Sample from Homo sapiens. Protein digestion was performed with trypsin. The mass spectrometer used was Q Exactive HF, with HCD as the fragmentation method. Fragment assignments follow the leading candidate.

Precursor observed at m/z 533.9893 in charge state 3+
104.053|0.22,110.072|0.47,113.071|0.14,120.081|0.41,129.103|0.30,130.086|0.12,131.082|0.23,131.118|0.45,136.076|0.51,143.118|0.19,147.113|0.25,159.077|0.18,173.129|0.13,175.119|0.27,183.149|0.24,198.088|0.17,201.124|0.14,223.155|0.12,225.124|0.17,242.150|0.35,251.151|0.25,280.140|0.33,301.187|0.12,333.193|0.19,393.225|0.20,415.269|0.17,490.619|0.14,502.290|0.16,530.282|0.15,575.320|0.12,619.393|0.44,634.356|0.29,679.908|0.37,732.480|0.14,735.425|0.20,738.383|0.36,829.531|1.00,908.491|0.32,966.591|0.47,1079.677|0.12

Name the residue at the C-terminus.
Arginine, symbol R.

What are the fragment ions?
mz,ion
175.119,y1
619.393,y5
732.480,y6
829.531,y7
415.269,y7++
966.591,y8
1079.677,y9
679.908,y12++
242.150,b2
735.425,y13-NH3++
225.124,b2-NH3
223.155,internal HL-CO
251.151,internal HL
280.140,internal AAH
393.225,internal AAHL
110.072,immonium H
120.081,immonium F

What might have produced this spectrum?
LQAAHLHPIAIFIR
Estimated probability: 0.99